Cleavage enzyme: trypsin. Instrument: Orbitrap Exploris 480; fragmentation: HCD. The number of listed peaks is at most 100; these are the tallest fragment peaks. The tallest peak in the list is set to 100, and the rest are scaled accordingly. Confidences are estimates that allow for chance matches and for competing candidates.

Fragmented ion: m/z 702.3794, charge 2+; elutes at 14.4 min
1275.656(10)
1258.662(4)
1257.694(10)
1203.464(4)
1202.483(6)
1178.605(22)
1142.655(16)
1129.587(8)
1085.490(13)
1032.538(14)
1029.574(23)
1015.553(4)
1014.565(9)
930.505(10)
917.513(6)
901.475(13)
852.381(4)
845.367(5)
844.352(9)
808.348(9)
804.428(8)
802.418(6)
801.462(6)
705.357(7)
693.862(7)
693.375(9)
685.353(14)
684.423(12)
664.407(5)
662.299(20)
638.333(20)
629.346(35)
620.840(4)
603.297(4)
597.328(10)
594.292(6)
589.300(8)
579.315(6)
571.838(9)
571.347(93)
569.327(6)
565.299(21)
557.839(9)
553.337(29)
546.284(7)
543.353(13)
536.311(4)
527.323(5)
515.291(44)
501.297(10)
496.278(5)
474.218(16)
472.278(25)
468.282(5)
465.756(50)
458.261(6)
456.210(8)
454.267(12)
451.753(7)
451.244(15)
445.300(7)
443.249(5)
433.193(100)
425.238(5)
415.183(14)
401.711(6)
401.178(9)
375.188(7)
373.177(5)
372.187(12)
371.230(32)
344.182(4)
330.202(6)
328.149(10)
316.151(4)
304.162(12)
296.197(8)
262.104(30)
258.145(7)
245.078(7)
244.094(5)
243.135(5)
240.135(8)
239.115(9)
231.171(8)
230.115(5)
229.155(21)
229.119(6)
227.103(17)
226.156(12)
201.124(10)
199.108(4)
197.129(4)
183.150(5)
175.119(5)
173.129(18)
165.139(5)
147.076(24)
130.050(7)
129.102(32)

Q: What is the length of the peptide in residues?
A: Its length is 12 residues.

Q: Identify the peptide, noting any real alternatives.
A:
* KPPIIDHEVIDQ	very high

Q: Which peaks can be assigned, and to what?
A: y1-NH3 = 130.050 | y1 = 147.076 | b2 = 226.156 | y2-H2O = 244.094 | y2-NH3 = 245.078 | y2 = 262.104 | y3 = 375.188 | b8^2+ = 465.756 | b9^2+ = 515.291 | int. PPIID = 536.311 | b10^2+ = 571.838 | y5 = 603.297 | b11^2+ = 629.346 | y11^2+ = 638.333 | b6 = 664.407 | prec-H2O^2+ = 693.375 | prec-NH3^2+ = 693.862 | int. PIIDHE = 705.357 | b7 = 801.462 | b8 = 930.505 | b9 = 1029.574 | b10 = 1142.655 | y10 = 1178.605 | b11 = 1257.694 | y11 = 1275.656

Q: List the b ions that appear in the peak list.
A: b2, b6, b7, b8, b9, b10 and b11.

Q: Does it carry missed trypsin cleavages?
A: Count: 0.

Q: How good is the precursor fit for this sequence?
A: The calculated m/z is 702.3801, so the error is -1.0 ppm.

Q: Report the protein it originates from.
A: Dissimilatory-type sulfite reductase subunit beta (dsrB, A0A6N7IRC3, Desulfofundulus thermobenzoicus), residues 212 to 223; the same sequence is also encoded elsewhere (other genes: 1).